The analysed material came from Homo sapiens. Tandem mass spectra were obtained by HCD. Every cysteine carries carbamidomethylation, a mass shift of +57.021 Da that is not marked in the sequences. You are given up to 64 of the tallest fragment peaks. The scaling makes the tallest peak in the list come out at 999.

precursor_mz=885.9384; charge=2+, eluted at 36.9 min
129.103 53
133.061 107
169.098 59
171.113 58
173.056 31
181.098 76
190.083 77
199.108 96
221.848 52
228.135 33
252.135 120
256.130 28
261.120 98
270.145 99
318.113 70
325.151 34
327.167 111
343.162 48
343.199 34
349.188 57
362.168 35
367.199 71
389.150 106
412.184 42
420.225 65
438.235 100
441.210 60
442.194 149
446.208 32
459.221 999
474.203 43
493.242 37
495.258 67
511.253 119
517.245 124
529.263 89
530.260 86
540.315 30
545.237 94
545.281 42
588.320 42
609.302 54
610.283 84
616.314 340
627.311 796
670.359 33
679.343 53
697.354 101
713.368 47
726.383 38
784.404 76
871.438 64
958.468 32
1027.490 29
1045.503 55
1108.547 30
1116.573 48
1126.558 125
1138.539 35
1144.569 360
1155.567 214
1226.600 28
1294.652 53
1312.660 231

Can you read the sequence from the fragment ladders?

The precursor ion (m/z 885.9384, charge 2+) has a neutral mass of 1769.862 Da.

Beginning at water plus a proton (19.018), read the y ions from the C-terminus:
y1 133.061: +114.043 = N
y2 190.083: +57.022 = G
y3 261.120: +71.037 = A
y4 362.168: +101.048 = T
y5 459.221: +97.053 = P
y6 530.260: +71.039 = A
y7 627.311: +97.051 = P
y8 726.383: +99.072 = V
y ion 1155.567: +429.184 = a gap of unknown composition
y ion 1226.600: +71.033 = A
MH+ - last y ion: 544.27 = a gap of unknown composition

b series (read from the N-terminus; start 1.007, a proton):
b ion 343.199: +342.192 = a gap that could be R + W
b ion 545.281: +202.082 = a gap that could be A + M, or T + T
b ion 616.314: +71.033 = A
b ion 713.368: +97.054 = P
b ion 871.438: +158.070 = a gap that could be A + S, or G + T
b ion 958.468: +87.030 = S
b ion 1045.503: +87.035 = S
b ion 1144.569: +99.066 = V
b ion 1312.660: +168.091 = a gap that could be A + P

These singly charged ions give only part of the sequence: <342.192><202.082>AP<158.070>SSVPAPTAGN.

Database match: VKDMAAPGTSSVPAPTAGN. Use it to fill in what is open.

VKD weighs 342.190, for the gap of 342.192.
MA weighs 202.078, for the gap of 202.082.
GT weighs 158.069, for the gap of 158.070.
The whole peptide comes to 1769.862 Da, against 1769.862 measured.

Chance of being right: 99%
Marked peaks:
133.061 y1
169.098 int AP
171.113 int PT-CO
173.056 y2-NH3
181.098 int PT-H2O
190.083 y2
199.108 int PT
252.135 int APT-H2O
256.130 int PGT
261.120 y3
270.145 int APT
318.113 int DMA
327.167 int APGT
343.162 int PGTS
343.199 b3
362.168 y4
367.199 int PAPT
389.150 int DMAA
438.235 int PAPTA
441.210 y5-H2O
442.194 y5-NH3
446.208 int KDMA
459.221 y5
495.258 int PAPTAG
529.263 int PGTSSV
530.260 y6
545.281 b5
588.320 a6
609.302 y7-H2O
610.283 y7-NH3
616.314 b6
627.311 y7
713.368 b7
726.383 y8
871.438 b9
958.468 b10
1027.490 b11-H2O
1045.503 b11
1116.573 a12
1126.558 b12-H2O
1138.539 y13-NH3
1144.569 b12
1155.567 y13
1226.600 y14
1294.652 b14-H2O
1312.660 b14